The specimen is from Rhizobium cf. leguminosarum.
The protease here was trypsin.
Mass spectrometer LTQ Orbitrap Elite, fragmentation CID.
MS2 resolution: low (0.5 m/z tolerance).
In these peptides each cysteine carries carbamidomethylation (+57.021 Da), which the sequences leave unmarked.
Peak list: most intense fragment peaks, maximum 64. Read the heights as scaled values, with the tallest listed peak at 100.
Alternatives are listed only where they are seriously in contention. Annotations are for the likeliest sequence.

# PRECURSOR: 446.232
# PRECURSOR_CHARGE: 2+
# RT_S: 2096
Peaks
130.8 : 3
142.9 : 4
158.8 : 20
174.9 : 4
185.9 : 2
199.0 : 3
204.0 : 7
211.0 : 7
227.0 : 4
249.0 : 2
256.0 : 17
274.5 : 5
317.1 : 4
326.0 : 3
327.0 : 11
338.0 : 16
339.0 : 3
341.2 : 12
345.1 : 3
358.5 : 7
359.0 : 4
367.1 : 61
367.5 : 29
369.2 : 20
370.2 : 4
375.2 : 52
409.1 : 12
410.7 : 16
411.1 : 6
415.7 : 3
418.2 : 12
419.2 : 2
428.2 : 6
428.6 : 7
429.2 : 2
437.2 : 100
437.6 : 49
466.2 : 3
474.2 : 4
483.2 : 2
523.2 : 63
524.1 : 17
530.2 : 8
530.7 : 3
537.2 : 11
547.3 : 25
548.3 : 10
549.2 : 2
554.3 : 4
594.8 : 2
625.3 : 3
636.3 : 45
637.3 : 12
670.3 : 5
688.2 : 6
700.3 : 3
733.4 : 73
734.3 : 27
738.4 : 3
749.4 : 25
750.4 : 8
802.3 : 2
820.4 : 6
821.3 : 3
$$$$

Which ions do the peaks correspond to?
ion	m/z
y2	204.0
y4	418.2
y5	547.3
y6	733.4
y6^2	367.1
y7	820.4
y7^2	410.7
b3	345.1
b4	474.2
b6	688.2
y5-NH3	530.2
y7-H2O	802.3
b3-H2O	327.0
b6-H2O	670.3
p-H2O^2	437.2
y4 isotope	419.2
y5 isotope	548.3
y6 isotope	734.3
y7 isotope	821.3

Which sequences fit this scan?
ASWETLGK - near certain